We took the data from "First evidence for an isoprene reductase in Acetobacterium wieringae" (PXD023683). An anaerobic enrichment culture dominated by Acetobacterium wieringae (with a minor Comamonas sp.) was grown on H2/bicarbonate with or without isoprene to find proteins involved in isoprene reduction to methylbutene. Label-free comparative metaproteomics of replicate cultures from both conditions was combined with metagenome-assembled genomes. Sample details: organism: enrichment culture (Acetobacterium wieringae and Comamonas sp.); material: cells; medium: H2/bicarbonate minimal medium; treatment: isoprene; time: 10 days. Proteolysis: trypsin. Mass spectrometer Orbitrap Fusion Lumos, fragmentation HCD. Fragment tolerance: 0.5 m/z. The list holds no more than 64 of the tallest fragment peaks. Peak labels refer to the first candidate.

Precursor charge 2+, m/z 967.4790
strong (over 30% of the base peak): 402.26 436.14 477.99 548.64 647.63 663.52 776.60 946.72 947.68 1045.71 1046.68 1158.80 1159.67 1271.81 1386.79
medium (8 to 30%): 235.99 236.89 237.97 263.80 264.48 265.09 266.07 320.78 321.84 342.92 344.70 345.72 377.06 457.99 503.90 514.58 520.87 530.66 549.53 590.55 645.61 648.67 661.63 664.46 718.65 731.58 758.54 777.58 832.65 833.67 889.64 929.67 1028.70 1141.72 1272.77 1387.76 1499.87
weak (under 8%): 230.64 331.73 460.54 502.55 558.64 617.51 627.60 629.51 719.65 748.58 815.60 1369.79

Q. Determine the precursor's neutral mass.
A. Neutral mass: 1932.943 Da; formula: (m/z − 1.00728) × 2.

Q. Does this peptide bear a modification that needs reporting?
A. No, none to report.

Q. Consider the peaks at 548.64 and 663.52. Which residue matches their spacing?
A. Gap of 114.88 observed, consistent with residue mass 115.03 for aspartate (D).

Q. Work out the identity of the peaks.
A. [(590.55, "y5"), (647.63, "y6"), (718.65, "y7"), (832.65, "y8"), (946.72, "y9"), (1045.71, "y10"), (1158.80, "y11"), (1271.81, "y12"), (1386.79, "y13"), (548.64, "b5"), (663.52, "b6"), (776.60, "b7"), (889.64, "b8"), (460.54, "y4-17"), (629.51, "y6-18"), (815.60, "y8-17"), (929.67, "y9-17"), (1028.70, "y10-17"), (514.58, "y10-18^2"), (1141.72, "y11-17"), (627.60, "y12-18^2"), (1369.79, "y13-17"), (645.61, "b6-18"), (758.54, "b7-18"), (748.58, "a7"), (549.53, "b5 iso1"), (648.67, "y6 iso1"), (664.46, "b6 iso1"), (719.65, "y7 iso1"), (777.58, "b7 iso1"), (833.67, "y8 iso1"), (947.68, "y9 iso1"), (1046.68, "y10 iso1"), (1159.67, "y11 iso1"), (1272.77, "y12 iso1"), (1387.76, "y13 iso1")]

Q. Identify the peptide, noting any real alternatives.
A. DFGDLDILVNNAGITNDK (confidence 99%)